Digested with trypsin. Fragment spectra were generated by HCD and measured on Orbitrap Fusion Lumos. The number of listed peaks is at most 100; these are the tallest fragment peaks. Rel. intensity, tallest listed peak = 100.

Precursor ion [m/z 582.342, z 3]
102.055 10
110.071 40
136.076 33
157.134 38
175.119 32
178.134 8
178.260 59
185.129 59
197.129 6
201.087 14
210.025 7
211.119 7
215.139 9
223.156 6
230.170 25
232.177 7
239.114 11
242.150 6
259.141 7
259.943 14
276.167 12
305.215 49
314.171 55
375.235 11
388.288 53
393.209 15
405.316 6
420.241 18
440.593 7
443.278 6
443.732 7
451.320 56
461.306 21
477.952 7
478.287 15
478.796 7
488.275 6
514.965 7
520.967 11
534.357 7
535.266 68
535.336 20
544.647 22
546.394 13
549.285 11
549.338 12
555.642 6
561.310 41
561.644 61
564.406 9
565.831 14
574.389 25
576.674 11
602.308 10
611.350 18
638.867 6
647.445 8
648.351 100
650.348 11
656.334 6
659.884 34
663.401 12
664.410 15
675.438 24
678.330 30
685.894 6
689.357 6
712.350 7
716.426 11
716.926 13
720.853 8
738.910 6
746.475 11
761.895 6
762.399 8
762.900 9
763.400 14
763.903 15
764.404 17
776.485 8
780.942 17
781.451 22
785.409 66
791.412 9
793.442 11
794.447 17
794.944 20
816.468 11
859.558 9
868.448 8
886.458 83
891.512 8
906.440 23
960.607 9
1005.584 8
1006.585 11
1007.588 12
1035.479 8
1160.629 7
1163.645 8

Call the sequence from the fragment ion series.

The precursor's neutral mass is 1744.004 Da, given m/z 582.342 and charge 3+.

y-ion ladder, read starting at the C-terminus, from H2O plus a proton (19.018):
y1 175.119: +156.101 = R
y2 276.167: +101.048 = T
y3 375.235: +99.068 = V
y4 535.266: +160.031 = C(+57.02)
y5 648.351: +113.085 = L/I
y6 785.409: +137.058 = H
y7 886.458: +101.049 = T
From the final y ion to the full peptide (MH+): 858.55 = a stretch of undetermined residues

The b series is read from the N-terminus and starts from a proton (1.007):
b2 185.129: +184.122 = possibly A + L/I (order not shown)
b3 314.171: +129.042 = E
b5 859.558: +545.387 = possibly K(+304.21) + L/I (order not shown)
b6 960.607: +101.049 = T

Combined: [184.122 Da]E[545.387 Da]THLC[Carbamidomethyl]VTR. These steps give only the mass of each gap. Leu and Ile weigh the same, so both are written L.

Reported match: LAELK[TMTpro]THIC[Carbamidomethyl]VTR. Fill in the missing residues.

- LA: calculated 184.121, observed 184.122
- LK[TMTpro]: calculated 545.386, observed 545.387
Its calculated mass is 1743.999 Da, and the precursor gives 1744.004.

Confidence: 99%
Peak labels:
175.119	y1
276.167	y2
375.235	y3
535.266	y4
648.351	y5
785.409	y6
393.209	y6^2
886.458	y7
443.732	y7^2
659.884	y8^2
716.426	y9^2
477.952	y9^3
780.942	y10^2
520.967	y10^3
816.468	y11^2
544.647	y11^3
185.129	b2
314.171	b3
859.558	b5
960.607	b6
549.338	b7^2
685.894	b9^2
259.141	y2-17
868.448	y7-18
157.134	a2
647.445	int LK[TMTpro]T
675.438	int ELK[TMTpro]
746.475	int AELK[TMTpro]
776.485	int ELK[TMTpro]T
102.055	Imm-E
110.071	Imm-H
305.215	cleaved tag
716.926	y9^2 isotope